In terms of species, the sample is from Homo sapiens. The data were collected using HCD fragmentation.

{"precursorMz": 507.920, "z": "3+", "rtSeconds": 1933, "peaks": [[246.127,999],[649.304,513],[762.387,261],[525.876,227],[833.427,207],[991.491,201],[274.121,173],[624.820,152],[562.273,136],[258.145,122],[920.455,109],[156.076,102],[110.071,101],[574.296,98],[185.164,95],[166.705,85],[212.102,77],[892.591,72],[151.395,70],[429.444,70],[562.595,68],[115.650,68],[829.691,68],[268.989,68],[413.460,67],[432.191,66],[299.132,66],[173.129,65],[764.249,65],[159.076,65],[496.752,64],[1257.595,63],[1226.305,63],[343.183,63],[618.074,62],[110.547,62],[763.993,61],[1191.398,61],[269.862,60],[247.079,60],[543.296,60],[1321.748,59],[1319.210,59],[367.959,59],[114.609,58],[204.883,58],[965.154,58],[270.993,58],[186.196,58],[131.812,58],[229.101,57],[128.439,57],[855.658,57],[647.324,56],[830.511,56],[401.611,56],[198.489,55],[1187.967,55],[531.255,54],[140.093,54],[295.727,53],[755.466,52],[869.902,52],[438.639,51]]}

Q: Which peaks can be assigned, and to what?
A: 156.076 = y1; 562.273 = y4; 649.304 = y5; 762.387 = y6; 833.427 = y7; 920.455 = y8; 991.491 = y9; 574.296 = y11++; 624.820 = y12++; 274.121 = b2; 432.191 = b4; 531.255 = b5; 246.127 = a2; 159.076 = int(TG); 258.145 = int(VTG); 110.071 = Imm-H

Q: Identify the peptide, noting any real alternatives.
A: [Carbamyl]-MVTGVASALSSRYH (secure)

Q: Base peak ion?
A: m/z 246.127 represents a2, namely the first 2 residues (MV), charge 1+, minus CO.

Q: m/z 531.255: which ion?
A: Ion: b5. m/z: 531.255. Corresponds to the first 5 residues (MVTGV), charge 1+.

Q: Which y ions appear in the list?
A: y1, y4, y5, y6, y7, y8, y9, y11 and y12.